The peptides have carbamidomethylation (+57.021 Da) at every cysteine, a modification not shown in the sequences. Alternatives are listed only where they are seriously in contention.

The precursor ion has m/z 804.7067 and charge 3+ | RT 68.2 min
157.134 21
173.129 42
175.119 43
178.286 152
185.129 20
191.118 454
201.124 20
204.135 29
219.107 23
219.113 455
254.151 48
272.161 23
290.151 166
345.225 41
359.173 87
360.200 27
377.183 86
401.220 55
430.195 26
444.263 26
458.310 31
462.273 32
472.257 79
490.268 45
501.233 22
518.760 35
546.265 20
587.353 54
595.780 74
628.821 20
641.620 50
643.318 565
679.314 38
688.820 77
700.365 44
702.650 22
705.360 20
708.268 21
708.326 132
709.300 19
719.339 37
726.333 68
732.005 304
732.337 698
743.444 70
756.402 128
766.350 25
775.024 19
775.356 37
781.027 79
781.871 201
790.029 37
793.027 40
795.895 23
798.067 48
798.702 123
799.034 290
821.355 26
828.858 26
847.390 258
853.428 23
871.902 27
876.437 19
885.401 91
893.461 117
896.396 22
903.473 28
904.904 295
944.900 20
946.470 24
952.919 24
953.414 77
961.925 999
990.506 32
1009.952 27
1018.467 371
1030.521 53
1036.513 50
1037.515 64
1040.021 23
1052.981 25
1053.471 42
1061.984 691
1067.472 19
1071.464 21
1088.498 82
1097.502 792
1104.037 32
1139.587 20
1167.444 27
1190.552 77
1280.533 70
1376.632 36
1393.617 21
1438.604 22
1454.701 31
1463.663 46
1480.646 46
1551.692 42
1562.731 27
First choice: AFASLNDMVSWCHHLPGEQGR (99%)
Error: +3.5 ppm
Cleavages seen: 18 of 20
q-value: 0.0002
From protein: Ribosomal RNA small subunit methyltransferase G (rsmG, P0A6U7)
Organism: Escherichia coli
Measured neutral mass: 2411.098 Da
What each peak is: 175.119 [y_1] | 360.200 [y_3] | 546.265 [y_5] | 643.318 [y_6] | 756.402 [y_7] | 893.461 [y_8] | 1030.521 [y_9] | 1190.552 [y_10] | 595.780 [y_10(2+)] | 1376.632 [y_11] | 688.820 [y_11(2+)] | 1463.663 [y_12] | 732.337 [y_12(2+)] | 1562.731 [y_13] | 781.871 [y_13(2+)] | 847.390 [y_14(2+)] | 904.904 [y_15(2+)] | 961.925 [y_16(2+)] | 1018.467 [y_17(2+)] | 1061.984 [y_18(2+)] | 708.326 [y_18(3+)] | 1097.502 [y_19(2+)] | 732.005 [y_19(3+)] | 781.027 [y_20(3+)] | 219.113 [b_2] | 290.151 [b_3] | 377.183 [b_4] | 490.268 [b_5] | 719.339 [b_7] | 828.858 [b_14(2+)] | 885.401 [b_15(2+)] | 876.437 [y_8-17] | 896.396 [y_15-17(2+)] | 952.919 [y_16-18(2+)] | 1009.952 [y_17-17(2+)] | 1052.981 [y_18-18(2+)] | 1053.471 [y_18-17(2+)] | 1088.498 [y_19-18(2+)] | 359.173 [b_4-18] | 472.257 [b_5-18] | 191.118 [a_2] | 462.273 [a_5] | 798.702 [parent-18(3+)] | 799.034 [parent-17(3+)] | 173.129 [internal SL-28] | 201.124 [internal SL] | 254.151 [internal ASL-18] | 272.161 [internal ASL] | 430.195 [internal SLND]

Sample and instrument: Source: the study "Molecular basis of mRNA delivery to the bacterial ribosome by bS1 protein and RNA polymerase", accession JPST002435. Sampled organism(s): Escherichia coli. Sample conditions: fraction: peptide SEC fraction 9. Digestion was done with trypsin. For these measurements the instrument was Orbitrap Fusion Lumos and fragmentation was done by HCD.